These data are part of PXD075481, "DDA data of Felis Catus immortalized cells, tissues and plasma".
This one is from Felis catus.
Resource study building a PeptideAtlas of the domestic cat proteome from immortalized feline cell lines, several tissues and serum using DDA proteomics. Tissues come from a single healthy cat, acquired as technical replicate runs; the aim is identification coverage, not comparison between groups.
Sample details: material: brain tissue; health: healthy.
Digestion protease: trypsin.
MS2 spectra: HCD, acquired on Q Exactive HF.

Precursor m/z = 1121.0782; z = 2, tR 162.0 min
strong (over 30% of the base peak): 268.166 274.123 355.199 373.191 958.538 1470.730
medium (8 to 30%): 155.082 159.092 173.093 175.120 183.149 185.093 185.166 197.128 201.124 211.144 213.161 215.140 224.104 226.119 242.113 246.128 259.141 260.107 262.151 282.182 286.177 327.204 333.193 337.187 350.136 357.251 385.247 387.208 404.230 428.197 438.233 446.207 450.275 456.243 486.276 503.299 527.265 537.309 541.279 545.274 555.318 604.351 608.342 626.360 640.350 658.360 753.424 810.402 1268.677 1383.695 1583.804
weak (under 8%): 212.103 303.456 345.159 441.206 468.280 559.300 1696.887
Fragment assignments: b3-H2O at 268.166 | y9 at 958.538 | internal C(cam)L at 274.123 | y13 at 1470.730 | internal PSGL at 355.199 | internal LVC(cam) at 373.191 | y3 at 404.230 | b3 at 286.177 | internal C(cam)L-CO at 246.128 | y5 at 604.351 | y2 at 333.193 | y3-NH3 at 387.208 | b4 at 385.247 | y4 at 503.299 | internal PSGLT at 456.243 | y14 at 1583.804 | b6-H2O at 640.350 | internal VC(cam) at 260.107 | y11 at 1268.677 | b2-H2O at 155.082 | internal PSGLTV at 555.318 | b5 at 545.274 | b6 at 658.360 | internal PS at 185.093 | y4-NH3 at 486.276 | internal LV-CO at 185.166 | internal IS at 201.124 | imm. W at 159.092 | internal PSG at 242.113 | internal SDF at 350.136 | b5-H2O at 527.265 | internal TL at 215.140 | internal PSG-H2O at 224.104 | b2 at 173.093 | y12 at 1383.695 | internal TL-H2O at 197.128 | internal LV at 213.161 | a4 at 357.251 | y15 at 1696.887
Leading candidate: ATLVC(cam)LISDFYPSGLTVAWK
P(correct): 99%
Chemical formula: C105H161N23O29S; Share of listed intensity explained: 73%; Backbone bonds with an ion: 13 of 19; Observed mass: 2240.142 Da; Order not shown by the fragments: A1-T2, F10-Y11, P12-L15, W19-K20